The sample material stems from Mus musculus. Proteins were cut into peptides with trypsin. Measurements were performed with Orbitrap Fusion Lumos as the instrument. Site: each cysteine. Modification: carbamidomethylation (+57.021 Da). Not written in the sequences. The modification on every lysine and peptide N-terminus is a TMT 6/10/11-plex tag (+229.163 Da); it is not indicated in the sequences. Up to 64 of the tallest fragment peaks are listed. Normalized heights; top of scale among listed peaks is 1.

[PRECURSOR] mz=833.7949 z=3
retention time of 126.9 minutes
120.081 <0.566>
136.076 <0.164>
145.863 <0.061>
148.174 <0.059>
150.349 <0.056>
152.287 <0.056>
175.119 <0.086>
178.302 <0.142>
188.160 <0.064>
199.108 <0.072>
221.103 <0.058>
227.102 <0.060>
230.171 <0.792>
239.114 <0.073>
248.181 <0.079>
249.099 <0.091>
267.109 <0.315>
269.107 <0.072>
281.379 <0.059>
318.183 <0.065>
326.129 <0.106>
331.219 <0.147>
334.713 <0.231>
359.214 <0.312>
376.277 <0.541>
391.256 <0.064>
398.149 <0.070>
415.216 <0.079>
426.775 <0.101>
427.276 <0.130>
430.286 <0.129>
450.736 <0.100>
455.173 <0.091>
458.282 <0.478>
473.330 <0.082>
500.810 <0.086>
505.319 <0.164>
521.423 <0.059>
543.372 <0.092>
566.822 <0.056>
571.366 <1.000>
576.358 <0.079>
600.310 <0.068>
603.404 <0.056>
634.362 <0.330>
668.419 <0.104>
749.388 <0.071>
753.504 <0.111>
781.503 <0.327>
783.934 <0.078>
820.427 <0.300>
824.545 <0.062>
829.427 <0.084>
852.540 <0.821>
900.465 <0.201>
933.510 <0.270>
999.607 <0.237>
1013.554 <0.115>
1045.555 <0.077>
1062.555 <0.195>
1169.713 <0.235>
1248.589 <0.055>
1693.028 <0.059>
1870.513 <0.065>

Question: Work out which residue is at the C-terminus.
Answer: It is lysine (K).

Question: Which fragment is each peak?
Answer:
120.081,imm. F
230.171,tag ion
239.114,int. HE-CO
249.099,int. HE-H2O
267.109,int. HE
269.107,int. MH
318.183,int. FLG
326.129,int. GMH
331.219,a1+
359.214,b1+
376.277,y1+
398.149,int. MHE
430.286,a2+
455.173,int. GMHE
458.282,b2+
505.319,y2+
543.372,a3+
571.366,b3+
600.310,y8++
634.362,y3+
668.419,b4+
749.388,y4+
753.504,a5+
781.503,b5+
783.934,b12++
820.427,y5+
824.545,a6+
852.540,b6+
933.510,y6+
999.607,b7+
1062.555,y7+
1169.713,b9+

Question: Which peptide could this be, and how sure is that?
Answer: EVLPLAFLGMHEIADEEK
Estimated probability: 99%
Other contenders: none

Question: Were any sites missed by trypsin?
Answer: Zero missed sites.

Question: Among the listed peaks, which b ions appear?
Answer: b1, b2, b3, b4, b5, b6, b7, b9 and b12.

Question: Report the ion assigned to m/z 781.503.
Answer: The peak at m/z 781.503 comes from b5+, that is, the first 5 residues (EVLPL), charge 1+.

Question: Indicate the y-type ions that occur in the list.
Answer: y1, y2, y3, y4, y5, y6, y7 and y8.